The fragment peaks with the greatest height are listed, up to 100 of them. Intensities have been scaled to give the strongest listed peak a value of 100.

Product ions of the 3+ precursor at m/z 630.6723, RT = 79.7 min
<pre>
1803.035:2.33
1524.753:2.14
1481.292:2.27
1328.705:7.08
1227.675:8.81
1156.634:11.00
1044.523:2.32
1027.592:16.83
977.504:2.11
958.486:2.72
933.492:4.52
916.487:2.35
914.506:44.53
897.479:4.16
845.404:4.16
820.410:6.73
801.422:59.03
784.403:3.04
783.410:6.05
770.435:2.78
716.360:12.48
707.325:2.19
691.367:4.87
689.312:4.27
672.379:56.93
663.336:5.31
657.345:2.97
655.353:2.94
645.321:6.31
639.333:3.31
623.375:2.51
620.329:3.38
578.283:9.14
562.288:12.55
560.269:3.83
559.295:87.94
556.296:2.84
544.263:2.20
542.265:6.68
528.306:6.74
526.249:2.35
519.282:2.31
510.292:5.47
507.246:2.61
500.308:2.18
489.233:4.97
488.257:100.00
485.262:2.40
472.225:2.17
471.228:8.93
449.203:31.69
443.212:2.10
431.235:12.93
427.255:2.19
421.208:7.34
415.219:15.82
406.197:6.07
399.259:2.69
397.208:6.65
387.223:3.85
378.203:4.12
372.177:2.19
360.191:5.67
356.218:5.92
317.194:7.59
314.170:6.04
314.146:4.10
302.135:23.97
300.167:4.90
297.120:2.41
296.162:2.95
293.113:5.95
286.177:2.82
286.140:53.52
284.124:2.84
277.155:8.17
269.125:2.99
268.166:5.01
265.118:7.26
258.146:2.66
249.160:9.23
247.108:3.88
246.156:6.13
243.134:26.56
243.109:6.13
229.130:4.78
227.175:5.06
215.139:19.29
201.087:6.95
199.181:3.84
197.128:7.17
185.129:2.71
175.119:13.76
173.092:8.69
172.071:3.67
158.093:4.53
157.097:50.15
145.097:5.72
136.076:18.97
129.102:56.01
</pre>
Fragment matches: 175.119 y1, 246.156 y2, 317.194 y3, 431.235 y4, 488.257 y5, 559.295 y6, 672.379 y7, 801.422 y8, 914.506 y9, 1027.592 y10, 1156.634 y11, 1227.675 y12, 157.097 b1, 286.140 b2, 449.203 b3, 562.288 b4, 663.336 b5, 158.093 y1-NH3, 229.130 y2-NH3, 300.167 y3-NH3, 471.228 y5-NH3, 542.265 y6-NH3, 655.353 y7-NH3, 783.410 y8-H2O, 784.403 y8-NH3, 897.479 y9-NH3, 645.321 b5-H2O, 716.360 b6-H2O, 845.404 b7-H2O, 958.486 b8-H2O, 129.102 a1, 258.146 a2, 421.208 a3, 145.097 internal TA-CO, 172.071 internal GN, 173.092 internal TA, 185.129 internal LA, 197.128 internal LT-H2O, 199.181 internal IL-CO, 201.087 internal AE, 215.139 internal LT, 227.175 internal IL, 243.109 internal AGN, 243.134 internal EI, 249.160 internal YL-CO, 265.118 internal EY-CO, 268.166 internal LTA-H2O, 277.155 internal YL, 284.124 internal TAE-H2O, 286.177 internal LTA, 293.113 internal EY, 296.162 internal AEI-H2O, 302.135 internal TAE, 314.146 internal AGNA, 314.170 internal AEI, 356.218 internal EIL, 360.191 internal YLT-H2O, 378.203 internal YLT, 406.197 internal EYL, 415.219 internal LTAE, 427.255 internal AEIL, 485.262 internal EILE, 507.246 internal EYLT, 136.076 imm Y
Call: (+43.01)-LEYLTAEILELAGNAAR
Probability: 99%
Molecular formula: C83H136N22O28
Calculated mass: 1888.9894 Da
Mass error: +3.0 ppm
Bonds covered: 16 of 16
Measured neutral mass: 1888.995 Da

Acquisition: The sample is from Homo sapiens. Fragmentation was done with HCD.